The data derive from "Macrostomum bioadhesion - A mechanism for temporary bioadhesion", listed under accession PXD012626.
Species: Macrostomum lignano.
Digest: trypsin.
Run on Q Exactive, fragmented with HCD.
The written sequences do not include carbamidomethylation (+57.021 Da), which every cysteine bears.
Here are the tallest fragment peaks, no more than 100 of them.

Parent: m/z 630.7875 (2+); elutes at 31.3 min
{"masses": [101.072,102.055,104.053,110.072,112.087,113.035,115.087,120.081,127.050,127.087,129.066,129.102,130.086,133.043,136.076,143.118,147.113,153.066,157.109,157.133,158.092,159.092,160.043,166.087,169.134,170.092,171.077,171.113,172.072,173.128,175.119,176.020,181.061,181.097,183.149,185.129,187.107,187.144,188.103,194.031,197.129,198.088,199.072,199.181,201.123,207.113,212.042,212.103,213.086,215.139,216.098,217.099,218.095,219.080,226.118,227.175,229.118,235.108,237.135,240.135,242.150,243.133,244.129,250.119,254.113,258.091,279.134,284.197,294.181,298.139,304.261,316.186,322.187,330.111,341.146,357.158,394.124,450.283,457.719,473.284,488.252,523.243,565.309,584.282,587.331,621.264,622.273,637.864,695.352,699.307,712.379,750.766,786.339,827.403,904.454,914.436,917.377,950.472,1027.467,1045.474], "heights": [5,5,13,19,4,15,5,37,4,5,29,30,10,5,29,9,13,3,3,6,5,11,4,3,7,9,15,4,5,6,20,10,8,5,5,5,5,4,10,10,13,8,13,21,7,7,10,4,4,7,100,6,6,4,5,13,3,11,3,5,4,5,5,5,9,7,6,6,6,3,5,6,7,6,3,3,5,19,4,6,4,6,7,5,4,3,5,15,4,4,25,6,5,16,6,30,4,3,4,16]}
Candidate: TNMSDFDRFK 99%
Matched intensity: 41%; Cleavages seen: 8 of 9; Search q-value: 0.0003; Observed mass: 1259.560 Da; Residues whose order the peaks leave open: T1-N2
Peaks accounted for:
m/z 147.113: y1
m/z 294.181: y2
m/z 450.283: y3
m/z 565.309: y4
m/z 712.379: y5
m/z 827.403: y6
m/z 914.436: y7
m/z 457.719: y7^2
m/z 1045.474: y8
m/z 523.243: y8^2
m/z 216.098: b2
m/z 129.102: y1-18
m/z 130.086: y1-17
m/z 695.352: y5-17
m/z 1027.467: y8-18
m/z 198.088: b2-18
m/z 199.072: b2-17
m/z 330.111: b3-17
m/z 188.103: a2
m/z 622.273: precursor-17^2
m/z 104.053: imm. M
m/z 112.087: imm. R-17
m/z 120.081: imm. F